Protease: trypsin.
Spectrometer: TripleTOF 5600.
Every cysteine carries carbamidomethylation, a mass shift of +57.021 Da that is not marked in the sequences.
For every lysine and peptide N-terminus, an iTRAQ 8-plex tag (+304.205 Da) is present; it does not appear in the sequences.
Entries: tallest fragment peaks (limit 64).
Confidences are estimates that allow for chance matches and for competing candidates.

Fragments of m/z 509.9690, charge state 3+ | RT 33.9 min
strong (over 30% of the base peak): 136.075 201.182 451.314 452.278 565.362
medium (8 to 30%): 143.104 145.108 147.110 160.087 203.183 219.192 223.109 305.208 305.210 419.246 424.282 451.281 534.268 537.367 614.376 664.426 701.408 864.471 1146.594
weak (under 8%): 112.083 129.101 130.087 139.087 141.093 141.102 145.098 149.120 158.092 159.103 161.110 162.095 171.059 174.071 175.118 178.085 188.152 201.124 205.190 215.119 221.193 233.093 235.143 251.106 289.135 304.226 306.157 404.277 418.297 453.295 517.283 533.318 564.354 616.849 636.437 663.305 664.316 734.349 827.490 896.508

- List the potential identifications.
  FIVYSYK
Assignment confidence: 99%

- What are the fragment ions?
  136.08 → immonium Y
305.21 → whole tag
424.28 → a1
451.31 → y1
452.28 → b1
537.37 → a2
565.36 → b2
614.38 → y2
636.44 → a3
664.43 → b3
701.41 → y3
827.49 → b4
864.47 → y4
896.51 → b5-H2O